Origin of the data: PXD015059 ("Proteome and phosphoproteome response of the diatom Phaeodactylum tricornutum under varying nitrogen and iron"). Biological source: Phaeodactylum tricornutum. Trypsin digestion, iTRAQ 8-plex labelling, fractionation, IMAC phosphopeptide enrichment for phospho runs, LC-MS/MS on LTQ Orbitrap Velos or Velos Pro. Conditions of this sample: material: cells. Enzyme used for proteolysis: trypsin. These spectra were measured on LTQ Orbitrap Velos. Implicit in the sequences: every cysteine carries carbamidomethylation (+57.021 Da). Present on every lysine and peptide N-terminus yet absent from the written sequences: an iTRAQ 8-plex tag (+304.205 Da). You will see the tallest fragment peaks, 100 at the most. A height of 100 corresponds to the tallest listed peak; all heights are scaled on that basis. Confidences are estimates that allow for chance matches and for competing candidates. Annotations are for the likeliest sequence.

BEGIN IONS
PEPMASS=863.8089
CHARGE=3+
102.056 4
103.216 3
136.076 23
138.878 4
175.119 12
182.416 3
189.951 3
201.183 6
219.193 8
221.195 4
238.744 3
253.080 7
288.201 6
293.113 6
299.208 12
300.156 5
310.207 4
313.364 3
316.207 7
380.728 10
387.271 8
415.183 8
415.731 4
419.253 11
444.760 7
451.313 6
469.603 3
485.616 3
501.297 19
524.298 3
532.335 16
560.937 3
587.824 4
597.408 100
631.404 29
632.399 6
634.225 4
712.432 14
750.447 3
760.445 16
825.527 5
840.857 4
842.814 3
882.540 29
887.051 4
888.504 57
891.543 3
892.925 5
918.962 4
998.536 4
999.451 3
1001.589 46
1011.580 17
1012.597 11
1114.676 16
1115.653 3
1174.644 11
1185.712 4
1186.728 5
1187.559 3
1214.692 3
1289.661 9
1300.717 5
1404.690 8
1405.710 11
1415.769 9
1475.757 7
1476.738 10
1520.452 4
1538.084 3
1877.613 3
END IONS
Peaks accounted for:
175.119 → y1 +R
288.201 → y2 +L
387.271 → y3 +V
597.408 → y5 +PI
299.208 → y5²⁺
712.432 → y6 +D
825.527 → y7 +L
882.540 → y8 +G
1011.580 → y9 +E
1174.644 → y10 +Y
587.824 → y10²⁺
1289.661 → y11 +D
1404.690 → y12 +D
1475.757 → y13 +A
419.253 → b1 +N
532.335 → b2 +L
631.404 → b3 +V
760.445 → b4 +E
888.504 → b5 +Q
1001.589 → b6 +I
1114.676 → b7 +L
1185.712 → b8 +A
1300.717 → b9 +D
1415.769 → b10 +D
293.113 → int(YE)
300.156 → int(LAD)
415.183 → int(LADD)
102.056 → imm(E)
136.076 → imm(Y)
Possible peptides:
1. NLVEQILADDYEGLDPIVLR: high
PTMs: only the fixed ones | Theoretical neutral mass: 2588.4004 Da | Bond coverage: 18 of 19 | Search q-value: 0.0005 | Protein: DUF6817 domain-containing protein (PTTT1_LOCUS39261, A0A8J9SSX1) | Observed mass: 2588.405 Da